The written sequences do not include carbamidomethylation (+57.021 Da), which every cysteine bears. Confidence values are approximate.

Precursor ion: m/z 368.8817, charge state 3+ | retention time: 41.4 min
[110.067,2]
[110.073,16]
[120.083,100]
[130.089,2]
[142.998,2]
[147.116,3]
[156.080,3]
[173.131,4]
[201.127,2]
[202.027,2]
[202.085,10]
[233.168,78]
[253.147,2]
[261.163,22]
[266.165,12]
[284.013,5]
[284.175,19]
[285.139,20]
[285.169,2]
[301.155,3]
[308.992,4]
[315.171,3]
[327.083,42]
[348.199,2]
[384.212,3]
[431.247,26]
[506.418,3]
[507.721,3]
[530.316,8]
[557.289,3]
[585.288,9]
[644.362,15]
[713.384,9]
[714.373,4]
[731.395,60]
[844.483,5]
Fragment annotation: 147.12 = y1 +K | 284.18 = y2 +H | 431.25 = y3 +F | 530.32 = y4 +V | 644.36 = y5 +N | 731.40 = y6 +S | 844.48 = y7 +L | 261.16 = b2 +LF | 130.09 = y1-NH3 | 266.17 = y2-H2O | 713.38 = y6-H2O | 714.37 = y6-NH3 | 233.17 = a2 | 173.13 = int(LS-CO) | 201.13 = int(LS) | 202.09 = int(SN) | 285.14 = int(FH) | 301.16 = int(SNV) | 315.17 = int(LSN) | 348.20 = int(FLS) | 384.21 = int(VFH) | 110.07 = Imm-H | 120.08 = Imm-F
Peptide: LFLSNVFHK
ID confidence: very high, 99%
Other possibilities: nothing close
PTMs: none
Monoisotopic mass: 1103.6128 Da
Bond coverage: 7 of 8
Protein match: Serpin B10 (SERPINB10, P48595)
Residues: 331-339
Observed mass: 1103.623 Da
Order taken from the database: L1-F2

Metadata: organism=Homo sapiens. Acquired with HCD fragmentation.